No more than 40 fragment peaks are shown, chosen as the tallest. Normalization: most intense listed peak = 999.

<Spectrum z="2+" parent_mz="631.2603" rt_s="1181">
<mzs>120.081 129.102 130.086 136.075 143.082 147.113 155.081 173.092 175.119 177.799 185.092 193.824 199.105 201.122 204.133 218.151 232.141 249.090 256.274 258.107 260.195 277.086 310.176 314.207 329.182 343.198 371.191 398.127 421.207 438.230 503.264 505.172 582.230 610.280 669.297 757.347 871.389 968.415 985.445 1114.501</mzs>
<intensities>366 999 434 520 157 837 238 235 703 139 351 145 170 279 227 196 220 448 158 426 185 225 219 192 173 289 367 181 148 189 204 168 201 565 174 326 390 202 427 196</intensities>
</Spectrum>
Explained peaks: 147.11 is y1; 310.18 is y2; 438.23 is y3; 610.28 is y5; 757.35 is y6; 871.39 is y7; 985.45 is y8; 1114.50 is y9; 277.09 is b2; 505.17 is b4; 129.10 is y1-H2O; 130.09 is y1-NH3; 421.21 is y3-NH3; 968.42 is y8-NH3; 249.09 is a2; 120.08 is imm. F; 136.08 is imm. Y
Proposed sequence: M[Oxidation]ENNFGDQYK (99%)
Precursor mass error: -1.6 ppm; Intensity explained: 54%; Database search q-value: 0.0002

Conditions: Sample from Arabidopsis thaliana. Proteolysis was carried out with trypsin. Mass spectrometer Orbitrap Exploris 480, fragmentation HCD.